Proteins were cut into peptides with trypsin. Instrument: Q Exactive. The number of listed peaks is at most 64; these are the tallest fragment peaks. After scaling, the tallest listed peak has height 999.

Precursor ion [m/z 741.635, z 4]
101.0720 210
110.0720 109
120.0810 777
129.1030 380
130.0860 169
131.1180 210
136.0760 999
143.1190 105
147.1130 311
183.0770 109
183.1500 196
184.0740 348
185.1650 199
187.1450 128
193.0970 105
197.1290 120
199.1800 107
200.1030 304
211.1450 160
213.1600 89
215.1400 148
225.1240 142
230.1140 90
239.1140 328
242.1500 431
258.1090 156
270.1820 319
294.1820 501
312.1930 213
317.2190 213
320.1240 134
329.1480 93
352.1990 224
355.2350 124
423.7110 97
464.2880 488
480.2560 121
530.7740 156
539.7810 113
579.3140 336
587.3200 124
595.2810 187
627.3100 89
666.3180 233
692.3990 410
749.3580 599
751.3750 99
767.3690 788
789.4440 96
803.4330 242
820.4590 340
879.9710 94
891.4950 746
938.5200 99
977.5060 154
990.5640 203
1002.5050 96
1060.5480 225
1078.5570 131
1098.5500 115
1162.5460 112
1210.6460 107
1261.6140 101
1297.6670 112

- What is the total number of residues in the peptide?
  The peptide is 27 residues long.

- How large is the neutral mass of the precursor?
  (m/z − 1.00728) × 4 = 2962.511 Da.

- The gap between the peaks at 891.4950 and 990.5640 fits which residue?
  With a residue mass of 99.0684, valine (V) matches the gap of 99.0690.

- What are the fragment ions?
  {"Q immonium": 101.0720, "H immonium": 110.0720, "F immonium": 120.0810, "y1-H2O": 129.1030, "y1-NH3": 130.0860, "Y immonium": 136.0760, "y1": 147.1130, "int(PL-CO)": 183.1500, "int(LT-CO)": 187.1450, "int(LT-H2O)": 197.1290, "int(AQ)": 200.1030, "int(PL)": 211.1450, "int(LT)": 215.1400, "int(QE-CO)": 230.1140, "b2": 239.1140, "int(LQ)": 242.1500, "int(QE)": 258.1090, "int(TPL-H2O)": 294.1820, "int(TPL)": 312.1930, "y3": 317.2190, "int(DFG)": 320.1240, "int(AQE)": 329.1480, "b3": 352.1990, "b8-H2O++": 423.7110, "y4": 464.2880, "b4": 480.2560, "b10-H2O++": 530.7740, "b10++": 539.7810, "y5": 579.3140, "b11-H2O++": 587.3200, "b5": 595.2810, "b6": 666.3180, "y6": 692.3990, "b7-H2O": 749.3580, "b7": 767.3690, "y7-NH3": 803.4330, "y7": 820.4590, "y8": 891.4950, "b9": 977.5060, "y9": 990.5640, "b10-H2O": 1060.5480, "b10": 1078.5570, "y11": 1210.6460}

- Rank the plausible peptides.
  THLQDATPLTLAQEFSGYVAQLDFGIK (confidence 0.99)